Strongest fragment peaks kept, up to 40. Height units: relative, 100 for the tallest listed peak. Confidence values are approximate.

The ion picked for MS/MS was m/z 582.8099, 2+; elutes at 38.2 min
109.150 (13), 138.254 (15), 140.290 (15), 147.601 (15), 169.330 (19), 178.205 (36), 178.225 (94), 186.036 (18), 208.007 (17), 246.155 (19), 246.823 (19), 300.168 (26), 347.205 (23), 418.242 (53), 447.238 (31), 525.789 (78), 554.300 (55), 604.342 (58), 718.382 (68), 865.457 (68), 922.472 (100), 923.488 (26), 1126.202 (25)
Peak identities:
mz,ion
246.155,y2
300.168,b2
347.205,y3
418.242,y4
447.238,b3
604.342,y6
718.382,y7
865.457,y8
922.472,y9
Rank 1: K(+114.04)GFNSVATAR, 0.99
Modified residues: a diglycine remnant of ubiquitin on K1
Formula: C49H81N17O16
Monoisotopic mass: 1163.6047 Da
Backbone bonds with an ion: 7 of 9
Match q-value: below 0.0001
Protein: Epoxide hydrolase 1 (EPHX1, P07099)
Organism: Homo sapiens
Residues whose order the peaks leave open: S5-V6, A9-R10

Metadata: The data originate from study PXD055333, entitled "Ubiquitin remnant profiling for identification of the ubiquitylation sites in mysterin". This sample is of Homo sapiens origin. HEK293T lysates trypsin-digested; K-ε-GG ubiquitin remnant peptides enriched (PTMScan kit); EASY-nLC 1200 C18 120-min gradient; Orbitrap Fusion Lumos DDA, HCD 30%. Sample details: strain: HEK293T; material: cells; extract: K-ε-GG ubiquitin remnant peptide enrichment. Enzyme used for proteolysis: trypsin. Recorded with HCD fragmentation (instrument: Orbitrap Fusion Lumos).